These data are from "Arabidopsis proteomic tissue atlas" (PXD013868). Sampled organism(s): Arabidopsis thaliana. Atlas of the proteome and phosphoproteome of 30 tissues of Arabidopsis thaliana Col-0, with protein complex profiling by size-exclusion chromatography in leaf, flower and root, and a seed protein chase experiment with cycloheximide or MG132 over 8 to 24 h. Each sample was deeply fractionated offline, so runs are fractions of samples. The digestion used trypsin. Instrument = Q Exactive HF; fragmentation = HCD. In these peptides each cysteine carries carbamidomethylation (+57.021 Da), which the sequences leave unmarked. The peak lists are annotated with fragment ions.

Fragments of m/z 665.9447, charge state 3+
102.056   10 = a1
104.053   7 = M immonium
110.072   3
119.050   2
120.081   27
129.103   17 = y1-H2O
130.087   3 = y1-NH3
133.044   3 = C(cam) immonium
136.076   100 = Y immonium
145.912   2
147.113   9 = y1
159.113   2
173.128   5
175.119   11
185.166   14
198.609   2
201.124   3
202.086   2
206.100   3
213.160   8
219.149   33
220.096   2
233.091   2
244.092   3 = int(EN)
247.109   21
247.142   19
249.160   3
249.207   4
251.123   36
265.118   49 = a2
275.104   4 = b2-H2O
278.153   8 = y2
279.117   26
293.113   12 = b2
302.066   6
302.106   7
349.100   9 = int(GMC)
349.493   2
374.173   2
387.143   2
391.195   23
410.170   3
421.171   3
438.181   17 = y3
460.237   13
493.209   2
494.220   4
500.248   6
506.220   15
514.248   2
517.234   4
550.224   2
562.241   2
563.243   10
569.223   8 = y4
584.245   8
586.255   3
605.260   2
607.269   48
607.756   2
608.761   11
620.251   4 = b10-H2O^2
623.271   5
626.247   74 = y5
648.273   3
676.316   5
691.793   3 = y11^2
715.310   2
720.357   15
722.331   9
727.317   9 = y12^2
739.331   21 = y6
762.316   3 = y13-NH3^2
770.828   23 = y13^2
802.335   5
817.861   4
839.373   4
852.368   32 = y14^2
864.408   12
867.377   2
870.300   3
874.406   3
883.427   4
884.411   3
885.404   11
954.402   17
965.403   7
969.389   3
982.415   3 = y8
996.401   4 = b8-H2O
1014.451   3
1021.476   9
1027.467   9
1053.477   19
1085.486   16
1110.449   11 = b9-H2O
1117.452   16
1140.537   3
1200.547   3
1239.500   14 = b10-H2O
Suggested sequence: EYYSARDENEIGMCMK
Reliability: very high
Alternative assignments: none
Monoisotopic mass: 1994.8172 Da
Intensity explained: 43%
Bonds covered: 11 of 15
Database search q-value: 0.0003